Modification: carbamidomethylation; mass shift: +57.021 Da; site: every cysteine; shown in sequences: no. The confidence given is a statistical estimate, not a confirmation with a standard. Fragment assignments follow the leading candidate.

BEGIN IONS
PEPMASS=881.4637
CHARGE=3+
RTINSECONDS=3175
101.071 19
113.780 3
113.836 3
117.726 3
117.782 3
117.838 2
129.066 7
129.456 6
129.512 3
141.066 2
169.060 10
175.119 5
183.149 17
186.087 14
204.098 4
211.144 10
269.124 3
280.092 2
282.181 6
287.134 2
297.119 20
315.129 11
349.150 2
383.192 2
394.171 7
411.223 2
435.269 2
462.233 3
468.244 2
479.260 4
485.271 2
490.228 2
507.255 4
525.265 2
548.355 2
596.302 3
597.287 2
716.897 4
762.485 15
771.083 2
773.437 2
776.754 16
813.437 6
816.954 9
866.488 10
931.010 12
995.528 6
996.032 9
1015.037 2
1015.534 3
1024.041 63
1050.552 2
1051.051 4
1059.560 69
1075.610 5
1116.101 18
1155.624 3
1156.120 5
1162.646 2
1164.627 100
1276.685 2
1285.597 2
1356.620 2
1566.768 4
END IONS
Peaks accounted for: 175.119 y1; 435.269 y3; 548.355 y4; 762.485 y6; 1075.610 y9; 1162.646 y10; 1276.685 y11; 716.897 y12++; 773.437 y13++; 816.954 y14++; 866.488 y15++; 931.010 y16++; 995.528 y17++; 1024.041 y18++; 1059.560 y19++; 1116.101 y20++; 1164.627 y21++; 776.754 y21+++; 315.129 b3; 525.265 b5; 596.302 b6; 1015.037 y18-H2O++; 1015.534 y18-NH3++; 1050.552 y19-H2O++; 1051.051 y19-NH3++; 1155.624 y21-H2O++; 1156.120 y21-NH3++; 169.060 b2-H2O; 297.119 b3-H2O; 394.171 b4-H2O; 507.255 b5-H2O; 287.134 a3; 129.066 internal-AG; 183.149 internal-PL-CO; 186.087 internal-GQ; 211.144 internal-PL; 282.181 internal-PLA; 468.244 internal-PLAGE; 597.287 internal-PLAGEE; 101.071 immonium Q; 996.032 y17++ M+1
Best candidate: EGQPLAGEEVSIRNSPTDTILFIR (prob. 99%)
Modifications: none | Molecular formula: C115H188N32O39 | Monoisotopic mass: 2641.3711 Da | Error: -0.7 ppm | Intensity explained: 89% | Bonds covered: 17 of 23 | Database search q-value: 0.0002 | Source protein: Myosin-binding protein C, cardiac-type (MYBPC3, Q14896) | Position in protein: 1010-1033 | Taxon: Homo sapiens | Precursor neutral mass: 2641.369 Da | Order taken from the database: E1-Q3, P16-D18, T19-I20, F22-I23

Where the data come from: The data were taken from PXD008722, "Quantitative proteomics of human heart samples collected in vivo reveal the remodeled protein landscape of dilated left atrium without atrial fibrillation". Sample origin: Homo sapiens. Sample conditions: material: right atrium biopsy; clinical group: mitral valve regurgitation; fraction: 8. Protease for the digest: trypsin. Tandem mass spectra were obtained on Q Exactive by means of HCD fragmentation.